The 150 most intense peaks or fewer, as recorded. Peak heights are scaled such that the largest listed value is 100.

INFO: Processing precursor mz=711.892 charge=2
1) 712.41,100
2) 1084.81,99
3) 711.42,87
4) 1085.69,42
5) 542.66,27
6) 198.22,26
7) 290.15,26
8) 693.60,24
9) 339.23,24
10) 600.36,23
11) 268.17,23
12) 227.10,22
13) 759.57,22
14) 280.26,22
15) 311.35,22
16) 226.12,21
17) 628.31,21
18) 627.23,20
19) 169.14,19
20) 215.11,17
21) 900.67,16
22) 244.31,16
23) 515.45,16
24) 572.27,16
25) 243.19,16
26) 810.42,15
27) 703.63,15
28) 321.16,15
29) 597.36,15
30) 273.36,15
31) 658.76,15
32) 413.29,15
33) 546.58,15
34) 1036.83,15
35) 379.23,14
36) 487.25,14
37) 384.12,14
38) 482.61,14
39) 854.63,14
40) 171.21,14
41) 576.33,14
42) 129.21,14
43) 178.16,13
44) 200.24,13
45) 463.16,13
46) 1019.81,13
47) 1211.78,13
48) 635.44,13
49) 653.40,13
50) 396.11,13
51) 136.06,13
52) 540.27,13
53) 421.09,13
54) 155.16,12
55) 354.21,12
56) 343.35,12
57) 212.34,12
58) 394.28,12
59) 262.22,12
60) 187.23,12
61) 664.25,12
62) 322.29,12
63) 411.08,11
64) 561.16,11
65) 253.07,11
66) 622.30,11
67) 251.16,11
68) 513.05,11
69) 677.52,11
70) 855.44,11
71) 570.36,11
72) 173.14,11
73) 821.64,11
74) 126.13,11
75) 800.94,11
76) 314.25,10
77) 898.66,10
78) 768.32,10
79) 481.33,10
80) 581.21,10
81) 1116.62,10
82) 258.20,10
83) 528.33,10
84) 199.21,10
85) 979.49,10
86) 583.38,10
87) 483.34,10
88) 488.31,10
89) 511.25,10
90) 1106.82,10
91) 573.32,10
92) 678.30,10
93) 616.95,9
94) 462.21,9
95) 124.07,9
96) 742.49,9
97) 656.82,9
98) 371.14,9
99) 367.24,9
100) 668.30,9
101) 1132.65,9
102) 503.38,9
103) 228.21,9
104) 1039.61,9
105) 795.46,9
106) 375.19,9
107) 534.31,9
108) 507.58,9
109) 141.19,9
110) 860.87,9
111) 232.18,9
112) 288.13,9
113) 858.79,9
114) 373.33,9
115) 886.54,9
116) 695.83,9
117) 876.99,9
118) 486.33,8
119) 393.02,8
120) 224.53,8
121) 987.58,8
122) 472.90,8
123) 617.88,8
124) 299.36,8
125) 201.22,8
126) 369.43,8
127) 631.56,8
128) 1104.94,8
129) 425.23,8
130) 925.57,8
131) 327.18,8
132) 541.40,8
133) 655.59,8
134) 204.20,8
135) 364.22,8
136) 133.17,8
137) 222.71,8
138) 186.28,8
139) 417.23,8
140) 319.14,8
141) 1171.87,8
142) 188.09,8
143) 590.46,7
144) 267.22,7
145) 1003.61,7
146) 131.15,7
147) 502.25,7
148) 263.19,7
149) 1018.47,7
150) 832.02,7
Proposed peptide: LGPAPEVMLSGVPR
Estimated probability: 99%
Alternatives: n/a
Modified residues: none; Molecular formula: C63H107N17O18S; Theoretical neutral mass: 1421.7701 Da; Protein match: FAD-dependent oxidoreductase 2 FAD-binding domain-containing protein (DR_A0238, Q9RYS0); Organism: Deinococcus radiodurans; Order taken from the database: L1-G2, E6-V7, S10-R14
Fragment assignments: y5 = 515.45; y6 = 628.31; y7 = 759.57; y9 = 987.58; y10 = 1084.81; b2 = 171.21; b3 = 268.17; b4 = 339.23; b8 = 795.46; y10 isotope = 1085.69

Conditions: Proteolytic enzyme: trypsin. The experiment used HCD for fragmentation. Low-resolution MS/MS; allow 0.5 m/z on fragment masses.